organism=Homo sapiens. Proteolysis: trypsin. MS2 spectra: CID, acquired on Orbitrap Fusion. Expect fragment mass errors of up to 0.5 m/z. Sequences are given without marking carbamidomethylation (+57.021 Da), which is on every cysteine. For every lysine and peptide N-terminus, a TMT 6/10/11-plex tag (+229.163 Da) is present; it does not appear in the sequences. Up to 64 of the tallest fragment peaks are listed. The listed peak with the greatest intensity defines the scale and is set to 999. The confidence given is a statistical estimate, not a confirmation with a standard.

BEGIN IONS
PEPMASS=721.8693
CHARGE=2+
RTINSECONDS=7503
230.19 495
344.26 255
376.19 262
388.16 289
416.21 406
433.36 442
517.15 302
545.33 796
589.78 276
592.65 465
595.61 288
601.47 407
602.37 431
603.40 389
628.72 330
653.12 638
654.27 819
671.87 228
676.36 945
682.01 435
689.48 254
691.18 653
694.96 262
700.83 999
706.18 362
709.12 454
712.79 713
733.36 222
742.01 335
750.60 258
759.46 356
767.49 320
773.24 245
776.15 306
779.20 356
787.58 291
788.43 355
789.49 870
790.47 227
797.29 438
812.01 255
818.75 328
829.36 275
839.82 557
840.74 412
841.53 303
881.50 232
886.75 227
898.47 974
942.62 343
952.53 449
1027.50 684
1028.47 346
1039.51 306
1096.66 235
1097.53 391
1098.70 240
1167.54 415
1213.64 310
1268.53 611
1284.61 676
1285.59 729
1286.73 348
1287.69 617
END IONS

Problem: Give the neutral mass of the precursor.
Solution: Mass (neutral) 1441.724 Da, computed as (m/z − 1.00728) × 2.

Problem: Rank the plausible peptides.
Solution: {"WEMIYSGATR": "high, 99%"}

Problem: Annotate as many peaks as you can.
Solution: 388.16 = a1 | 416.21 = b1 | 545.33 = b2 | 654.27 = y6 | 676.36 = b3 | 712.79 = precursor-H2O++ | 767.49 = y7 | 789.49 = b4 | 790.47 = b4 isotope | 881.50 = y8-NH3 | 898.47 = y8 | 952.53 = b5 | 1027.50 = y9 | 1028.47 = y9 isotope | 1039.51 = b6 | 1096.66 = b7 | 1167.54 = b8

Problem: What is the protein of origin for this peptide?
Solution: Fibronectin type-III domain-containing protein 3A (FNDC3A, Q9Y2H6), residues 612 to 621.

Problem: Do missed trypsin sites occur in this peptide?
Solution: Zero missed sites.

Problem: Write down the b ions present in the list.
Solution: b1, b2, b3, b4, b5, b6, b7 and b8.